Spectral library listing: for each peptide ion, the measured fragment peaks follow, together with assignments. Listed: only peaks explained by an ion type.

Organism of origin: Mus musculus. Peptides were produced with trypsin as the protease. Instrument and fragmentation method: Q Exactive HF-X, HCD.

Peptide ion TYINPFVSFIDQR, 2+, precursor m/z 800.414
120.081 : 0.45 [imm(F)] / 136.076 : 0.44 [imm(Y)] / 175.119 : 0.22 [y1+]
217.134 : 0.14 [internal-PF-CO] / 228.135 : 0.22 [internal-IN] / 237.123 : 1.00 [a2+]
245.128 : 0.17 [internal-PF] / 265.118 : 0.87 [b2+] / 303.178 : 0.60 [y2+]
344.197 : 0.07 [internal-PFV] / 378.203 : 0.14 [b3+] / 418.203 : 0.07 [y3+]
458.241 : 0.03 [internal-NPFV] / 492.249 : 0.07 [b4+] / 531.294 : 0.07 [y4+]
554.796 : 0.11 [y9++] / 678.353 : 0.09 [y5+] / 765.389 : 0.49 [y6+]
864.464 : 0.24 [y7+] / 1011.523 : 0.17 [y8+] / 1108.578 : 0.95 [y9+]
1205.600 : 0.03 [y10-NH3+] / 1222.623 : 0.35 [y10+] / 1335.702 : 0.11 [y11+]
Confidence: near certain, 99%